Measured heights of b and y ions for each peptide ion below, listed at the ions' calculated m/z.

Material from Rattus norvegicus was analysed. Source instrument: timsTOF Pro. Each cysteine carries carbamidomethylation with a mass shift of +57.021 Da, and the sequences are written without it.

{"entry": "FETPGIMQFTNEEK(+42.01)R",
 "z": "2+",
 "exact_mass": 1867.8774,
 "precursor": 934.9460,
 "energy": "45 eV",
 "masses": [277.118,345.224,378.166,474.267,475.219,532.240,603.310,645.324,717.353,776.365,818.400,904.423,965.469,1051.492,1093.527,1224.568,1394.673,1491.726],
 "heights": [539,385,1000,97,236,333,174,302,246,349,733,56,410,302,379,410,56,236],
 "ion": ["b2","y2","b3","y3","b4","b5","y4","b6","y5","b7","y6","b8","y7","b9","y8","y9","y11","y12"]}

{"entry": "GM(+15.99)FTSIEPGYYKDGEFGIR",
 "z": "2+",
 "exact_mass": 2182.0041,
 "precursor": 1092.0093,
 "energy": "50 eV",
 "masses": [352.133,453.180,540.212,621.336,653.296,678.357,782.339,1401.680],
 "heights": [476,516,444,476,1000,373,849,246],
 "ion": ["b3","b4","b5","y5","b6","y6","b7","y12"]}

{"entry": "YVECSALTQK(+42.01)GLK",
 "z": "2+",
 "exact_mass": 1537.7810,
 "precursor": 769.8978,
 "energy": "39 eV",
 "masses": [260.197,263.139,317.218,392.182,487.324,552.212,615.382,639.244,710.281,716.430,823.365,829.514,900.551,924.413,987.583,1147.614,1276.657,1279.599,1375.725,1392.683],
 "heights": [287,503,343,1000,641,403,448,370,365,690,646,641,713,293,497,387,276,392,133,243],
 "ion": ["y2","b2","y3","b3","y4","b4","y5","b5","b6","y6","b7","y7","y8","b8","y9","y10","y11","b11","y12","b12"]}

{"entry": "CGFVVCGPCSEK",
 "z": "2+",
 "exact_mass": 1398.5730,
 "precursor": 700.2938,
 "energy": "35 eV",
 "masses": [365.128,464.196,677.292,837.323,936.391],
 "heights": [737,1000,612,638,675],
 "ion": ["b3","b4","y6","y7","y8"]}

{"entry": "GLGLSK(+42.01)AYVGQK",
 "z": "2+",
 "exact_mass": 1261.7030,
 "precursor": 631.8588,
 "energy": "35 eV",
 "masses": [228.134,332.193,341.218,431.261,594.325,598.356,665.362,835.467,922.499,931.525,988.546,1035.583,1092.605],
 "heights": [324,348,367,551,1000,285,686,266,454,106,372,266,295],
 "ion": ["b3","y3","b4","y4","y5","b6","y6","y7","y8","b9","b10","y9","y10"]}

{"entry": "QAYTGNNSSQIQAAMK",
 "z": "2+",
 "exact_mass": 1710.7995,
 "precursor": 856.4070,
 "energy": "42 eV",
 "masses": [278.153,349.190,363.166,420.228,464.214,548.286,789.429,1248.600,1349.648,1512.711],
 "heights": [776,755,787,851,1000,564,415,553,106,96],
 "ion": ["y2","y3","b3","y4","b4","y5","y7","y12","y13","y14"]}

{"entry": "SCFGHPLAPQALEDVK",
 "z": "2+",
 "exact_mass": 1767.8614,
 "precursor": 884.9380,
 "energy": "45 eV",
 "masses": [361.208,490.251,589.219,799.356,870.393,899.483,1095.504,1180.657,1279.625,1408.668],
 "heights": [923,1000,923,115,231,295,308,359,244,500],
 "ion": ["y3","y4","b5","b7","b8","y8","b10","y11","b12","b13"]}

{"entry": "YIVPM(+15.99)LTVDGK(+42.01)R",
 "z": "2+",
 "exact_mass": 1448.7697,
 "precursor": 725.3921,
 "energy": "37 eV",
 "masses": [277.155,345.224,376.223,402.246,517.273,616.341,717.389,830.473,977.508,1074.561,1173.630],
 "heights": [555,840,798,815,790,227,571,916,294,1000,697],
 "ion": ["b2","y2","b3","y3","y4","y5","y6","y7","y8","y9","y10"]}

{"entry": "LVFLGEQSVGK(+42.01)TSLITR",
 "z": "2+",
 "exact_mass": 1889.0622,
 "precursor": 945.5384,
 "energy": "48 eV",
 "masses": [276.167,360.228,389.251,473.312,502.335,530.334,589.367,659.376,690.414,787.435,860.520,874.467,917.541,973.535,1016.610,1103.642,1200.662,1231.700,1360.743,1417.765,1530.849],
 "heights": [308,1000,742,209,335,385,396,368,363,253,406,313,379,286,231,143,192,401,165,242,143],
 "ion": ["y2","b3","y3","b4","y4","b5","y5","b6","y6","b7","y7","b8","y8","b9","y9","y10","b11","y11","y12","y13","y14"]}

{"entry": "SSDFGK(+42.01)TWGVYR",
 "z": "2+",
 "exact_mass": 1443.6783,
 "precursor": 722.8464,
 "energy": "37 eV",
 "masses": [290.098,338.182,437.167,437.251,494.188,494.272,664.294,680.352,765.341,781.399,951.421,951.505,1008.526,1107.510,1155.595,1270.621],
 "heights": [691,840,532,292,590,436,176,925,207,1000,351,282,585,287,112,64],
 "ion": ["b3","y2","b4","y3","b5","y4","b6","y5","b7","y6","b8","y7","y8","b10","y9","y10"]}

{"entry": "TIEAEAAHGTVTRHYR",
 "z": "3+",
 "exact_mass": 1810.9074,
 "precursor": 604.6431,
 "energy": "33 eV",
 "masses": [475.241,563.797,591.293,631.342,634.834,699.355,732.390,734.874,799.395,855.937,932.506,989.528,1197.624],
 "heights": [190,520,570,190,391,1000,145,162,709,274,385,609,140],
 "ion": ["y3","y9++","b12++","y4","y11++","y12++","y5","y13++","y14++","y15++","y7","y8","y10"]}